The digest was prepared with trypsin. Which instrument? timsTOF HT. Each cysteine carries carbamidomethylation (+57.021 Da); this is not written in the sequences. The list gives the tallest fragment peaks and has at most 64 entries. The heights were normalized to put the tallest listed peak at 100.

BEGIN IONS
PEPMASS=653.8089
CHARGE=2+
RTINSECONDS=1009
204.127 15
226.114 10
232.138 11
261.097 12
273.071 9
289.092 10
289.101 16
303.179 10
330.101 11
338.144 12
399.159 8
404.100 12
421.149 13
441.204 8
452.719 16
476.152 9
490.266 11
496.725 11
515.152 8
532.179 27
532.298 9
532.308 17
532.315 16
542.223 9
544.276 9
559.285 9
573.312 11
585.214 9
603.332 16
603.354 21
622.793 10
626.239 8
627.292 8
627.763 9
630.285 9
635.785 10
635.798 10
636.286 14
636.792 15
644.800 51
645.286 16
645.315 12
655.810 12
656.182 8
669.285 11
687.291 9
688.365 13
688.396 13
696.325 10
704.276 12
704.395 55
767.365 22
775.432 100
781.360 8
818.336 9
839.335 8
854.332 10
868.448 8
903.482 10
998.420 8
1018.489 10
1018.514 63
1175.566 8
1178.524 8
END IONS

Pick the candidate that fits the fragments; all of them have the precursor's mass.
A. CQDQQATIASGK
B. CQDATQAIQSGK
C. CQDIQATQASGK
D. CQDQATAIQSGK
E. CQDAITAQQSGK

Best fit: D

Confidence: 99%
Peak assignments: y5 532.31, y6 603.35, y7 704.40, y8 775.43, y9 903.48, y10 1018.51, b2 289.10, b4 532.18, b6 704.28, b4-NH3 515.15, b5-H2O 585.21, b9-H2O 998.42, a2 261.10, precursor-H2O++ 644.80, precursor-NH3++ 645.29